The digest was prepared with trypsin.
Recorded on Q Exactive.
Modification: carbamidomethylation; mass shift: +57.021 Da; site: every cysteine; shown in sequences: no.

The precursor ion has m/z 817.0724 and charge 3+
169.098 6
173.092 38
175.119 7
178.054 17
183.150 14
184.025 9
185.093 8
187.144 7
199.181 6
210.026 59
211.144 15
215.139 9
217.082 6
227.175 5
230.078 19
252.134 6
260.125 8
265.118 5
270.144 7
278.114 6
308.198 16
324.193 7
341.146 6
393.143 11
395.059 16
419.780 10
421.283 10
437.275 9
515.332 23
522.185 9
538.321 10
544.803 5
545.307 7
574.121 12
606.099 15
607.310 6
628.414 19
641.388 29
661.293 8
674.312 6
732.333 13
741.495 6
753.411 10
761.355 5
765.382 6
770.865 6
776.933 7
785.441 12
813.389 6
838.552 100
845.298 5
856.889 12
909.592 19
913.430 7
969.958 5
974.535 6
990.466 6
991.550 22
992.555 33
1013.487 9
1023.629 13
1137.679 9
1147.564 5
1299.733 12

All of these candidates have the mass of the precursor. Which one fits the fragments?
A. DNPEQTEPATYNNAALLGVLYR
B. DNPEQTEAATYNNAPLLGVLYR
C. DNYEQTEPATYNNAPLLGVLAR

(C)
Match counts for b and y ions: 2 for A, 2 for B and 13 for C.

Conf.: 0.99
Interpreted peaks: 175.119 [y1], 515.332 [y5], 628.414 [y6], 741.495 [y7], 838.552 [y8], 419.780 [y8^2], 909.592 [y9], 1023.629 [y10], 1137.679 [y11], 785.441 [y15^2], 230.078 [b2], 393.143 [b3], 522.185 [b4], 776.933 [y15-17^2], 252.134 [PAT-18 internal], 270.144 [PAT internal], 661.293 [PATYNN internal]